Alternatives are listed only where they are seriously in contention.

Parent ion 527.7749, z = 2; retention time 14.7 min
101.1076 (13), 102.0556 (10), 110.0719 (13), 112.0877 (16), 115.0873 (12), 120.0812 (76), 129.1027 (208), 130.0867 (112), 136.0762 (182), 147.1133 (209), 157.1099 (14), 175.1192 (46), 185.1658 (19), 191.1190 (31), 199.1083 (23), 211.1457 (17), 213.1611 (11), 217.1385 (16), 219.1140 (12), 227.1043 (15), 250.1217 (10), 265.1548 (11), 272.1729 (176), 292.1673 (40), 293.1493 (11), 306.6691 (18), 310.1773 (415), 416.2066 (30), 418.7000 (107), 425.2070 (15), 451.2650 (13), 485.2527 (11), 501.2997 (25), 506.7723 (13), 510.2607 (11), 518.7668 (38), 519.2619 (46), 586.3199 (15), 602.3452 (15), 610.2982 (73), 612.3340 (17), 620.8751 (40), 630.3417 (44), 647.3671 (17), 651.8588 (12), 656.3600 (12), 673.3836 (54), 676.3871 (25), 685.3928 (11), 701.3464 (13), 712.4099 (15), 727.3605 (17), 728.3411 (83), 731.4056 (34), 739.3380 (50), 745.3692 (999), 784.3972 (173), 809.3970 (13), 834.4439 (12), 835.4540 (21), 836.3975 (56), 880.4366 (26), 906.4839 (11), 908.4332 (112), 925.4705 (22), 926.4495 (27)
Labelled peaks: {"y1": 147.11, "y2": 310.18, "y3": 425.21, "b3": 416.21, "b5": 630.34, "b6": 745.37, "b7": 908.43, "y1-H2O": 129.10, "y1-NH3": 130.09, "y2-H2O": 292.17, "y2-NH3": 293.15, "b5-H2O": 612.33, "b5-H2O++": 306.67, "b6-H2O": 727.36, "b6-NH3": 728.34, "a5": 602.35, "a7": 880.44, "precursor-H2O++": 518.77, "precursor-NH3++": 519.26, "imm K": 101.11, "imm R-NH3": 112.09, "imm Y": 136.08}
Best hit: RMQLTDYK (0.99)
Mass error: +7.1 ppm | Cleavages seen: 4 of 7 | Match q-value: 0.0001 | Observed mass: 1053.535 Da | Stretches of unproven order: R1-Q3, L4-T5

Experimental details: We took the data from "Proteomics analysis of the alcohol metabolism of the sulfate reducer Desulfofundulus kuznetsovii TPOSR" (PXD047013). Source organism: Desulfofundulus sp. TPOSR. Cleaved with trypsin. Precursors were fragmented using HCD; instrument: Orbitrap Exploris 480.